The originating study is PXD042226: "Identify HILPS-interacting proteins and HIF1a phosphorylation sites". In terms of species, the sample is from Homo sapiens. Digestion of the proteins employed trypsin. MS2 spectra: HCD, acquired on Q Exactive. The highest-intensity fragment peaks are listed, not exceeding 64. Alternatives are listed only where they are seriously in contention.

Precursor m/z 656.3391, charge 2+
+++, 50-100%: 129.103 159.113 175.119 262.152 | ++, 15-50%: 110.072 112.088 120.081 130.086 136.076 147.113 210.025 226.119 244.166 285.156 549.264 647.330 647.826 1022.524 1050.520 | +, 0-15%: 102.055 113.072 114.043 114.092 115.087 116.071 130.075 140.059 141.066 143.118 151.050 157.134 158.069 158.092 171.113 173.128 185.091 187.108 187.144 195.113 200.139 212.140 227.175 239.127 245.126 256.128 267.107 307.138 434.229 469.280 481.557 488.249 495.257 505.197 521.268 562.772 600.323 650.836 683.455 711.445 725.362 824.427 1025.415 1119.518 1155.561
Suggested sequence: LGNIEFKPESR plus a sodium ion in place of a proton (+21.982 Da), site not determined
How sure: 0.90
Neutral mass: 1310.664 Da
Peak labels: 175.12 [y1], 262.15 [y2], 488.25 [y4], 171.11 [b2], 285.16 [b3], 549.26 [b5], 824.43 [b7], 1050.52 [b9], 158.09 [y1-NH3], 245.13 [y2-NH3], 562.77 [y9-NH3^2+], 143.12 [a2], 521.27 [a5], 1022.52 [a9], 647.33 [parent-H2O^2+], 647.83 [parent-NH3^2+], 102.06 [imm(E)], 112.09 [imm(R-NH3)], 120.08 [imm(F)]